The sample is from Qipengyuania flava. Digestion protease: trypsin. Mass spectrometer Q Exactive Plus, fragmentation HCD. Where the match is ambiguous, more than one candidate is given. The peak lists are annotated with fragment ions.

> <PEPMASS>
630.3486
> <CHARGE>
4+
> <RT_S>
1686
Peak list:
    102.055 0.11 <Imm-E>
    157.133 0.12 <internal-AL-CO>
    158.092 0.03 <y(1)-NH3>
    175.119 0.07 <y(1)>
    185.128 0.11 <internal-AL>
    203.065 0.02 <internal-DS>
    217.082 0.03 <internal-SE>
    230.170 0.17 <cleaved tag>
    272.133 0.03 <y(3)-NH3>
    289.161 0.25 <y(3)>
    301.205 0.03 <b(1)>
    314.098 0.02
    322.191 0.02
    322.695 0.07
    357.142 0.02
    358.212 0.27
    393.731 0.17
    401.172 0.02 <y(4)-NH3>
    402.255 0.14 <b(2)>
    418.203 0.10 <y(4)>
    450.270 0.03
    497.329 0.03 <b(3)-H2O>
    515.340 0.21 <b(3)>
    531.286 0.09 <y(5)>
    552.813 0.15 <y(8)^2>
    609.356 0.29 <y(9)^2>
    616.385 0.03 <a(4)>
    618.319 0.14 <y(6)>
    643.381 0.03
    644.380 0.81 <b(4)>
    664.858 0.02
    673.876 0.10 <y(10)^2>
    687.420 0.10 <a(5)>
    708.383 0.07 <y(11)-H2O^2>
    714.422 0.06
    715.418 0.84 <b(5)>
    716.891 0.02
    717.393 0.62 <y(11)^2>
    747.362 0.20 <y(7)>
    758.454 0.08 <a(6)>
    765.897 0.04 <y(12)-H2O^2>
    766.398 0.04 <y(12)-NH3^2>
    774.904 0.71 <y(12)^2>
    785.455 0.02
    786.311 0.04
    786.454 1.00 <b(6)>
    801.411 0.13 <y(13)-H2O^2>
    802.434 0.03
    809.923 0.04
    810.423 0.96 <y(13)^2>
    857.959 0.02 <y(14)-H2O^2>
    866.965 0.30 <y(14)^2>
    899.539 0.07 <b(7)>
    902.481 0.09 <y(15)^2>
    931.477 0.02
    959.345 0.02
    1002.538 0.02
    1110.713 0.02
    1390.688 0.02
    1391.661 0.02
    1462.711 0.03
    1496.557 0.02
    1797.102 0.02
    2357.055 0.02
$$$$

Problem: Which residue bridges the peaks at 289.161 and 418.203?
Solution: A difference of 129.042 is observed; it matches glutamate (E), residue mass 129.043.

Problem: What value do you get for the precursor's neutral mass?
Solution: 2517.365 Da, obtained as 4 × (m/z − 1.00728).

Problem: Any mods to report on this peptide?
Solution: Yes, record a TMT 6/10/11-plex tag on the N-terminus and a TMT 6/10/11-plex tag on K13.

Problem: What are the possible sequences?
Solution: (+229.16)-ATLEAALADSELK(+229.16)ESLEGGR (99%)

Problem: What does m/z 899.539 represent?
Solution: At m/z 899.539 the ion is b(7), which denotes the first 7 residues (ATLEAAL), charge 1+.